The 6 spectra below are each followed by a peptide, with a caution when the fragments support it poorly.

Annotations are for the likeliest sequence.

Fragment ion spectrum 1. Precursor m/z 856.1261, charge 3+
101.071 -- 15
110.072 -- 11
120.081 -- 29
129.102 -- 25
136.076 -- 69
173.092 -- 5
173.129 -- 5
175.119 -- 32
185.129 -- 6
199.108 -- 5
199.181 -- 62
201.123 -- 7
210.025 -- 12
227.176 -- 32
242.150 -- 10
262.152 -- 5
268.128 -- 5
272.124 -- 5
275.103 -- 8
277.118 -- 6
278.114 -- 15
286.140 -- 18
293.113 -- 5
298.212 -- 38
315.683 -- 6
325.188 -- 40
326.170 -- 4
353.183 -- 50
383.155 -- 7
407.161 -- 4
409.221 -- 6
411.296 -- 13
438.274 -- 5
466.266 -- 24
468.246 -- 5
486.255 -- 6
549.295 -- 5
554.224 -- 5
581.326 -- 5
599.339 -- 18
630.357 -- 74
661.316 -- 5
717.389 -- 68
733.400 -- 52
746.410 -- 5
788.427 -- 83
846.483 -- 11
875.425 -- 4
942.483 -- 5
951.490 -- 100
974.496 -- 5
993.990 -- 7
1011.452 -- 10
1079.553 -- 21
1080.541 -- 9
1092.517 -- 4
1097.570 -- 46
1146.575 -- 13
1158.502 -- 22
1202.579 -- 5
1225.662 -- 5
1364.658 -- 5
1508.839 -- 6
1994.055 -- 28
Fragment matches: y1 +R (175.119) | y2 +S (262.152) | y6 (630.357) | y6(2+) (315.683) | y7 +S (717.389) | y8 +A (788.427) | y9 +Y (951.490) | y10 +Q (1079.553) | b2 +LL (227.176) | b6 (599.339) | b6-H2O (581.326) | a2 (199.181) | AT internal (173.092) | SL-CO internal (173.129) | PT internal (199.108) | SL internal (201.123) | LQ internal (242.150) | PTS-H2O internal (268.128) | VGD internal (272.124) | FE internal (277.118) | PTS internal (286.140) | PTSSL internal (486.255) | immonium Q (101.071) | immonium F (120.081) | immonium Y (136.076)
Assignment: LLPTSSLLFEVGDLQYASPATVSR picked at isotope +2
Est. probability: 0.90
Calculated monoisotopic mass: 2563.3534 Da; Cleavages seen: 9 of 23; From protein: Dynein heavy chain, putative (Tb04.5E12.710, Q580B5); Protein positions: 2144-2167; Stretches of unproven order: P3-S6, L7-L14, P19-V22

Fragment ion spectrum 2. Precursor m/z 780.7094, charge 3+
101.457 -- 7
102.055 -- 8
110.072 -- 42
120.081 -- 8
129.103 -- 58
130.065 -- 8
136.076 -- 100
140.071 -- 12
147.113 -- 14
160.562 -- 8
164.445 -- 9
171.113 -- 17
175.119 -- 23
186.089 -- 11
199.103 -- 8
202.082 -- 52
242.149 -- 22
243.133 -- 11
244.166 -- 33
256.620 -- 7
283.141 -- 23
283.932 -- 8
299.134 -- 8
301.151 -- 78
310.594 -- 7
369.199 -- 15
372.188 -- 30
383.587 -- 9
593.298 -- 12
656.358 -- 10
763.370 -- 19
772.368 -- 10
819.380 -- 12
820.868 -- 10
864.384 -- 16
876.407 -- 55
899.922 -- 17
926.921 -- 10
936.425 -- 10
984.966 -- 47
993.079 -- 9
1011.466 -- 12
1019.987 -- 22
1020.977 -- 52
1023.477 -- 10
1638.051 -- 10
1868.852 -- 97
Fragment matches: y1 +R (175.119) | y3 +GH (369.199) | y5 +SH (593.298) | y7 +PE (819.380) | y8 +G (876.407) | y9 +F (1023.477) | y15(2+) (820.868) | y16(2+) +S (864.384) | y19(2+) +VAA (984.966) | b2 +NS (202.082) | b3 +V (301.151) | b4 +A (372.188) | y18-NH3(2+) (926.921) | y20-H2O(2+) (1011.466) | b3-H2O (283.141) | VA internal (171.113) | AVA internal (242.149) | immonium E (102.055) | immonium H (110.072) | immonium F (120.081)
Assignment: NSVAVAASSITSNN(+0.98)FGPESHGHR
Est. probability: 0.40
Other contenders: NSVAVAASSITSN(+0.98)NFGPESHGHR - 0.35; NSVAVAASSITSNNFGPESHGHR picked at isotope +1 - 0.15
From protein: CBS domain-containing protein (Tb10.70.3670, Q38BM9); Protein positions: 24-46

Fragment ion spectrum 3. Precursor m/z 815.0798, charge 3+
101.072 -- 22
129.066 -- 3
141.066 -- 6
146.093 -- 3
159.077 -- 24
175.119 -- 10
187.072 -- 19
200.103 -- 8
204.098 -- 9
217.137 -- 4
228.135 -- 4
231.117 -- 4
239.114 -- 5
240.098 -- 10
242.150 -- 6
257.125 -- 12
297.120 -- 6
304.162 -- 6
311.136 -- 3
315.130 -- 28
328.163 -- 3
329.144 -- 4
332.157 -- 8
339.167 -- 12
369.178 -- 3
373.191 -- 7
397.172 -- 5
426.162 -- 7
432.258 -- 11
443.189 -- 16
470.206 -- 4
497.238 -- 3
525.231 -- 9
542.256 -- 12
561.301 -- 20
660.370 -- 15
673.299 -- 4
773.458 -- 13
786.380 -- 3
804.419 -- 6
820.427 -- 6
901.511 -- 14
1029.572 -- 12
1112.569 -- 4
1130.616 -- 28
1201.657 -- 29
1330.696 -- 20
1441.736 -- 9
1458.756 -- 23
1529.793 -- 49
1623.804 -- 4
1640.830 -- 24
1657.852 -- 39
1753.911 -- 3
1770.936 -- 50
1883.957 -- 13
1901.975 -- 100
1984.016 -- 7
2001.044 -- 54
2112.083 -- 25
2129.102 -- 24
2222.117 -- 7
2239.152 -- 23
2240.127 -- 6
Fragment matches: y1 +R (175.119) | y2 +E (304.162) | y3 +K (432.258) | y4 +E (561.301) | y5 +V (660.370) | y6 +L (773.458) | y7 +Q (901.511) | y8 +Q (1029.572) | y9 +T (1130.616) | y10 +A (1201.657) | y11 +E (1330.696) | y12 +Q (1458.756) | y13 +A (1529.793) | y14 +Q (1657.852) | y15 +L (1770.936) | y16 +M (1901.975) | y17 +V (2001.044) | y18 +Q (2129.102) | b2 +N(+0.98)A (187.072) | b3 +Q (315.130) | b4 +Q (443.189) | b5 +V (542.256) | b6 +M (673.299) | b7 +L (786.380) | y12-NH3 (1441.736) | y14-NH3 (1640.830) | y14-H2O(2+) (820.427) | y15-NH3 (1753.911) | y16-H2O (1883.957) | y17-NH3 (1984.016) | y18-NH3 (2112.083) | y19-H2O (2239.152) | y19-NH3 (2240.127) | b3-H2O (297.120) | b4-NH3 (426.162) | b5-NH3 (525.231) | a2 (159.077) | AQ internal (200.103) | QV internal (228.135) | VM internal (231.117) | LQ internal (242.150) | QQ internal (257.125) | AQE-H2O internal (311.136) | AQQ internal (328.163) | AQE internal (329.144) | MLQ internal (373.191) | immonium Q (101.072)
Assignment: N(+0.98)AQQVMLQAQEATQQLVEKER
Est. probability: 0.80
Other contenders: none of these - 0.20

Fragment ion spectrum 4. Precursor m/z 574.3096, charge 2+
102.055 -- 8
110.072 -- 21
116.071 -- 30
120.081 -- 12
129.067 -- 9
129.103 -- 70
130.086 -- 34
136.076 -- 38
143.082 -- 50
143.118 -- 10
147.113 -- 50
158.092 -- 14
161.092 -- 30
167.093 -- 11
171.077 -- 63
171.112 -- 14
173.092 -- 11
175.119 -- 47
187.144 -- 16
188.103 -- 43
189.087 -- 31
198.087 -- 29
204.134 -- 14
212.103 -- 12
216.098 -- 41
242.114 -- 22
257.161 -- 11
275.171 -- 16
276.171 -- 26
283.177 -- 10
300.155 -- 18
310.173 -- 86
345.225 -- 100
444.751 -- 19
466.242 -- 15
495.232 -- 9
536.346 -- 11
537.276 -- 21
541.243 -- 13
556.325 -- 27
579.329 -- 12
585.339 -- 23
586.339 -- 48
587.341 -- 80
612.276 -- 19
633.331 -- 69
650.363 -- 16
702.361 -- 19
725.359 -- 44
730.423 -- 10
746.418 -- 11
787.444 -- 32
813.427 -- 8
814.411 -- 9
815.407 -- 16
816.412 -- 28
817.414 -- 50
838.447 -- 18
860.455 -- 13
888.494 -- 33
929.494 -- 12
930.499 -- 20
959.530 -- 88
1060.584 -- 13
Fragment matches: y1 +K (147.113) | y2 +Y (310.173) | y4 +LI (536.346) | y5 +H(+57.02) (730.423) | y6 +G (787.444) | y7 +T (888.494) | y7(2+) (444.751) | y8 +A (959.530) | y9 +T (1060.584) | b2 +ST (189.087) | b6 (612.276) | b7 +L (725.359) | b8 +I (838.447) | y1-H2O (129.103) | y1-NH3 (130.086) | b2-H2O (171.077) | b3-H2O (242.114) | a2 (161.092) | TGH(+57.02)L internal (466.242) | immonium H (110.072) | immonium Y (136.076)
Assignment: STATGH(+57.02)LIYK
Est. probability: 0.90
Calculated monoisotopic mass: 1146.6033 Da; Cleavages seen: 9 of 9; From protein: Elongation factor 1-alpha 1 (TEF1, P86934); Protein positions: 21-30; Stretches of unproven order: none

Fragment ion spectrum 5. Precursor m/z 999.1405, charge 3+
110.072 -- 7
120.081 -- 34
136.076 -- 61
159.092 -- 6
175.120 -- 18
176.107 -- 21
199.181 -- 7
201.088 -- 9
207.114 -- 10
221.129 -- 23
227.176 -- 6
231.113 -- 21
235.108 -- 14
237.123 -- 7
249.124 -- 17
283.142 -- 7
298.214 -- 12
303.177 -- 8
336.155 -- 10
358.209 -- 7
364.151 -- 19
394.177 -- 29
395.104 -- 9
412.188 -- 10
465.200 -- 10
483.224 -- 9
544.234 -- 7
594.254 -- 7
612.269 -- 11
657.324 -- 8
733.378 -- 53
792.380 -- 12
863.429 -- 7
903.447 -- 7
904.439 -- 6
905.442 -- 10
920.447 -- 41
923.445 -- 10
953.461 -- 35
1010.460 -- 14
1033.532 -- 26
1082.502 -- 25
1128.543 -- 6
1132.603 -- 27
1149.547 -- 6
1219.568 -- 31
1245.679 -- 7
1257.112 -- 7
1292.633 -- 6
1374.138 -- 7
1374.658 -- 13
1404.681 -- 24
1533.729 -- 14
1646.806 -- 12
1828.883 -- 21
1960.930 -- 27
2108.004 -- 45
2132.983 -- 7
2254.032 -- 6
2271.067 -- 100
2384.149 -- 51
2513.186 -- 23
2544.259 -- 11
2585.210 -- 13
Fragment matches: y1 +R (175.120) | y2 +Q (303.177) | y5 +PFW (733.378) | y7 +GY (953.461) | y8 +E (1082.502) | y9 +H (1219.568) | y10 +K(+57.02) (1404.681) | y11 +E (1533.729) | y12 +I (1646.806) | y14(2+) +QA (923.445) | y15 +D (1960.930) | y16 +F (2108.004) | y17 +Y (2271.067) | y18 +I (2384.149) | y19 +E (2513.186) | y19(2+) (1257.112) | y20(2+) +A (1292.633) | y21(2+) +Y (1374.138) | b2 +FT (249.124) | b3 +Y (412.188) | b4 +A (483.224) | b5 +E (612.269) | y14-NH3 (1828.883) | y17-NH3 (2254.032) | b2-H2O (231.113) | b3-H2O (394.177) | b5-H2O (594.254) | a2 (221.129) | AE internal (201.088) | YA-CO internal (207.114) | YA internal (235.108) | TYA internal (336.155) | YAE internal (364.151) | TYAE internal (465.200) | immonium H (110.072) | immonium F (120.081) | immonium Y (136.076) | immonium W (159.092)
Assignment: FTYAEIYFDQAIEK(+57.02)HEGYPFWQR
Est. probability: 0.90
Calculated monoisotopic mass: 2994.3977 Da; Cleavages seen: 17 of 22; From protein: Sodium stibogluconate resistance protein (Tb07.27E10.660, Q57ZF5); Protein positions: 28-50; Stretches of unproven order: F1-T2, Q10-A11, G17-Y18, P19-W21

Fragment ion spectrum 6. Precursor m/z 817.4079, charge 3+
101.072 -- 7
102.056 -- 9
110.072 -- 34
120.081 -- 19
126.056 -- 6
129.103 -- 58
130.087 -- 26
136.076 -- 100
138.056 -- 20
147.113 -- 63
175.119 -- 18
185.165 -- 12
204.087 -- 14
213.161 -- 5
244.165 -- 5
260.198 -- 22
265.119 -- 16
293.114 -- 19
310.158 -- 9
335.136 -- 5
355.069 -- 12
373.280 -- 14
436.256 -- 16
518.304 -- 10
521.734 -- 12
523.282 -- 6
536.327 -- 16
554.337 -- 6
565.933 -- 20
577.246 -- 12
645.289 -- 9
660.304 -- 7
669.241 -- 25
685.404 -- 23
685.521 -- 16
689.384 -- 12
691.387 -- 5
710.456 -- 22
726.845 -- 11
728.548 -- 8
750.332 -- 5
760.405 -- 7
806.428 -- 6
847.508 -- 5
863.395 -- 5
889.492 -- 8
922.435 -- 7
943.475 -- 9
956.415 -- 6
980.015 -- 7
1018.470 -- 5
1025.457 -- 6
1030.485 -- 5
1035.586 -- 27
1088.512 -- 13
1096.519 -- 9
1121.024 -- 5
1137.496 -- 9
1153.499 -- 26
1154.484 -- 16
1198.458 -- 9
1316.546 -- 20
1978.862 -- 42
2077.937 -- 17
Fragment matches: y1 +K (147.113) | y2 +L (260.198) | y3 +L (373.280) | y6 +THV (710.456) | y7 +H (847.508) | y9 +TS (1035.586) | y9(2+) (518.304) | b2 +YE (293.114) | b9 (1153.499) | b9(2+) (577.246) | b10 +Y (1316.546) | b16 (1978.862) | b17 +V (2077.937) | y1-H2O (129.103) | y1-NH3 (130.087) | b12-NH3(2+) (750.332) | b17-H2O(2+) (1030.485) | a2 (265.119) | VL-CO internal (185.165) | VL internal (213.161) | immonium Q (101.072) | immonium E (102.056) | immonium H (110.072) | immonium Y (136.076)
Assignment: YEEAH(+15.99)EHLQYVTSHTHVLLK
Est. probability: 0.35
Other contenders: YEEAHEH(+15.99)LQYVTSHTHVLLK - 0.35; none of these - 0.30

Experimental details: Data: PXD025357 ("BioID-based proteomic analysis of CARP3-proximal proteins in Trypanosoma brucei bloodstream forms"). The sample material stems from Trypanosoma brucei. Digestion: trypsin. MS used: Q Exactive. Processing: isotope clusters collapsed and converted to charge 1; other peaks left as measured.